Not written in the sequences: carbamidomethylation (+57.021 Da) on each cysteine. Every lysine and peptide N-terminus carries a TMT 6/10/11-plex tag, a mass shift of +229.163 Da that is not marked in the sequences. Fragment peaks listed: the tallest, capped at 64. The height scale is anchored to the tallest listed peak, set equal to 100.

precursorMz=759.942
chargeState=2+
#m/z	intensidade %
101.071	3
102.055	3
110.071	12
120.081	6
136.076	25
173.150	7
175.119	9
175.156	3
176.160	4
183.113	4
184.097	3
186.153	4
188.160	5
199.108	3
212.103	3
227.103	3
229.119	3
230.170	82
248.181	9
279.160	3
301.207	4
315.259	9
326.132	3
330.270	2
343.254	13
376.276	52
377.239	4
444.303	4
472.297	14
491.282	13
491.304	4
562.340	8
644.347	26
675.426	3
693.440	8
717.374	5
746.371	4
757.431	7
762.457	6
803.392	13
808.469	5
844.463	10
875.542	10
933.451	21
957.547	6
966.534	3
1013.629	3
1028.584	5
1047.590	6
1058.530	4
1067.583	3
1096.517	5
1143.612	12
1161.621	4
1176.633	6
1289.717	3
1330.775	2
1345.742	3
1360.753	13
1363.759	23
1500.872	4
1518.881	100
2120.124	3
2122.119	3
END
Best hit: LEGDLSLADK 99%
Modified residues: only the fixed ones | Elemental formula: C61[13C]8H117N13[15N]2O22 | Calculated monoisotopic mass: 1517.8707 Da | Matched intensity: 59% | Bond coverage: 8 of 9 | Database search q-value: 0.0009 | Source protein: Protein AHNAK2 (AHNAK2, Q8IVF2) | Taxon: Homo sapiens | Precursor neutral mass: 1517.869 Da
Fragment matches: 102.06: E immonium; 230.17: intact tag; 315.26: a1; 343.25: b1; 376.28: y1; 444.30: a2; 472.30: b2; 491.30: y2; 562.34: y3; 644.35: b4; 675.43: y4; 757.43: b5; 762.46: y5; 844.46: b6; 875.54: y6; 957.55: b7; 1028.58: b8; 1047.59: y8; 1143.61: b9; 1176.63: y9; 1518.88: precursor

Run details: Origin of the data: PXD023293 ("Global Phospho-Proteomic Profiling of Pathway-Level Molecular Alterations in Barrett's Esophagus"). Derived from Homo sapiens. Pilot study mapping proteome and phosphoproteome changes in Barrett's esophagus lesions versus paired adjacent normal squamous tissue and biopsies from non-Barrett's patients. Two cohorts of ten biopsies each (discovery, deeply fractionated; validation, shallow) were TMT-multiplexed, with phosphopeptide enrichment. Sample conditions: material: esophageal biopsy; multiplexed: Barrett's esophagus, paired adjacent normal and non-Barrett's control biopsies. Proteins were proteolysed with trypsin. The mass spectrometer was Q Exactive HF-X. These are deconvoluted peaks, so an ion of higher charge, the precursor included, can appear at its 1+ m/z.